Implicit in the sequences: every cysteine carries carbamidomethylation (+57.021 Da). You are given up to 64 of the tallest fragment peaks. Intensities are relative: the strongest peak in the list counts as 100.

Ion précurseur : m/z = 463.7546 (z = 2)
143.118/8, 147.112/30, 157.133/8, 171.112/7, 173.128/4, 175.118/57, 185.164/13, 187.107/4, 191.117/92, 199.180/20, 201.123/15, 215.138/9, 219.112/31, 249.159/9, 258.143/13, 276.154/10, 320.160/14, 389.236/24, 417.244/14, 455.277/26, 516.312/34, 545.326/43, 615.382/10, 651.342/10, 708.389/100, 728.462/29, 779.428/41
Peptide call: FAYGVLEK, probability 99%
Elemental formula: C45H67N9O12
Theoretical neutral mass: 925.4909 Da
Explained intensity: 60%
Bonds covered: 6 of 7
Measured neutral mass: 925.495 Da
Fragment matches: 708.39 [y6], 191.12 [a2], 545.33 [y5], 779.43 [y7], 219.11 [b2], 147.11 [y1], 389.24 [y3], 320.16 [int(YGV)], 258.14 [y2-H2O], 651.34 [b6], 276.15 [y2]

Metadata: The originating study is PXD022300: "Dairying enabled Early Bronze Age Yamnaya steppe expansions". Conditions of this sample: organism: Homo sapiens; material: dental calculus (ancient). Protein digestion was performed with trypsin. Measured on Q Exactive HF.